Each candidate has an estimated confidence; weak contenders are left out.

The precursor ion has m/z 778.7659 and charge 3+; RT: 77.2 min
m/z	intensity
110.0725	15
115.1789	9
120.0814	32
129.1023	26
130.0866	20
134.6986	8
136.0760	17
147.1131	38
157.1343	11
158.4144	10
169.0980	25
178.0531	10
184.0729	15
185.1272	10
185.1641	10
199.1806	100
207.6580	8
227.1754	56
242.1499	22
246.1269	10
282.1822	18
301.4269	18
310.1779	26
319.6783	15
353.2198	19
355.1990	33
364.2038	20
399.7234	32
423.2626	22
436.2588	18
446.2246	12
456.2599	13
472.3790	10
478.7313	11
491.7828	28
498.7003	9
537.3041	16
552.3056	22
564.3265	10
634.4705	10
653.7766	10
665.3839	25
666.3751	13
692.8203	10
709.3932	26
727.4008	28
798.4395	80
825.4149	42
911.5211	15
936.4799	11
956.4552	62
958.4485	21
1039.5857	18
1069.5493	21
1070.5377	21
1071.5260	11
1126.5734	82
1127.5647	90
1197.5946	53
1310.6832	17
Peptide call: IIPAIATTTAAIAGLMC(cam)LELYK
Chance of being right: 0.99
Also possible: none close
Chemical formula: C106H180N24O30S2 | Mass error: +0.9 ppm | Backbone bonds with an ion: 12 of 21 | Protein match: Ubiquitin-like modifier-activating enzyme 1 (uba7, A0ACD6B740) | Location: 852-873 | Measured neutral mass: 2333.276 Da
Peaks accounted for: 147.1131 is y(1), 310.1779 is y(2), 423.2626 is y(3), 552.3056 is y(4), 665.3839 is y(5), 825.4149 is y(6), 956.4552 is y(7), 478.7313 is y(7)(2+), 1069.5493 is y(8), 1126.5734 is y(9), 1197.5946 is y(10), 1310.6832 is y(11), 227.1754 is b(2), 129.1023 is y(1)-H2O, 130.0866 is y(1)-NH3, 199.1806 is a(2), 157.1343 is int(AI-CO), 169.0980 is int(PA), 185.1272 is int(AI), 242.1499 is int(IAG), 282.1822 is int(IPA), 353.2198 is int(PAIA), 136.0760 is imm. Y

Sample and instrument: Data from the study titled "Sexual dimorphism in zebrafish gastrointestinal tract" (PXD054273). Organism(s): Danio rerio. Sample details: material: gastrointestinal tract. Proteins were cut into peptides with trypsin. Recorded with HCD fragmentation (instrument: Q Exactive HF).